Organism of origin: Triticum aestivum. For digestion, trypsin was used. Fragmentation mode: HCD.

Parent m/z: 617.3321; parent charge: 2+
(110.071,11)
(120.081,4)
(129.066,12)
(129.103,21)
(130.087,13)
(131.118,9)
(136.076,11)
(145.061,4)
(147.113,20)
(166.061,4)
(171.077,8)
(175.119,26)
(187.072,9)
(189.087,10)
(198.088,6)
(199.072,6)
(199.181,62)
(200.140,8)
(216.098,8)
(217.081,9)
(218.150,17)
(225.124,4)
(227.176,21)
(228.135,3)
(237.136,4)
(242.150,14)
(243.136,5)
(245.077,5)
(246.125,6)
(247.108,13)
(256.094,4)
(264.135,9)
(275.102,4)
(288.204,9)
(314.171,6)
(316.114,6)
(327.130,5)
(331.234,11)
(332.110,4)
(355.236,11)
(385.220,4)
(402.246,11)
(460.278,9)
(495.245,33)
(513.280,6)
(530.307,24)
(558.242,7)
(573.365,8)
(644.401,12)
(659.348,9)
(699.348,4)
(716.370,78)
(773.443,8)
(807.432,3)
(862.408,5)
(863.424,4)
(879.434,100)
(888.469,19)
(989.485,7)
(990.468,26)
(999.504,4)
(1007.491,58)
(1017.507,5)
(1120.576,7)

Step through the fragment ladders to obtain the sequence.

Neutral mass 1232.650 Da (precursor m/z 617.3321, 2+).

The y ions, taken from the C-terminus, build up from water plus a proton (19.018):
y1 175.119: +156.101 = R
y2 288.204: +113.085 = L/I
y3 402.246: +114.042 = N
y4 530.307: +128.061 = Q
y5 659.348: +129.041 = E
y6 716.370: +57.022 = G
y7 879.434: +163.064 = Y
y8 1007.491: +128.057 = Q
y9 1120.576: +113.085 = L/I
Intact peptide (MH+) less the final y ion: 113.08 = L/I

Stepping through the b ions from the N-terminus, beginning from a proton (1.007):
b2 227.176: +226.169 = a mass that would fit L/I + L/I
b3 355.236: +128.060 = Q

The match is LLQYGEQNIR (calculated mass 1232.651 Da). Note that the steps do not separate L from I.

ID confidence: near certain
Assignments: [(136.076, "imm. Y"), (175.119, "y1"), (187.072, "internal-GE"), (199.181, "a2"), (200.140, "internal-NI-28"), (227.176, "b2"), (228.135, "internal-NI"), (242.150, "internal-LQ"), (288.204, "y2"), (355.236, "b3"), (385.220, "y3-17"), (402.246, "y3"), (495.245, "y8-18^2"), (513.280, "y4-17"), (530.307, "y4"), (659.348, "y5"), (699.348, "y6-17"), (716.370, "y6"), (862.408, "y7-17"), (879.434, "y7"), (989.485, "y8-18"), (990.468, "y8-17"), (1007.491, "y8"), (1120.576, "y9")]
Looks chimeric with: AGSEDEALEIAK/2 at m/z 616.80, with b2 129.066, y1 147.113, b3 216.098, y2 218.150, y3 331.234, y4 460.278, y5 573.365, y6 644.401, y7 773.443, y8 888.469, y9 1017.507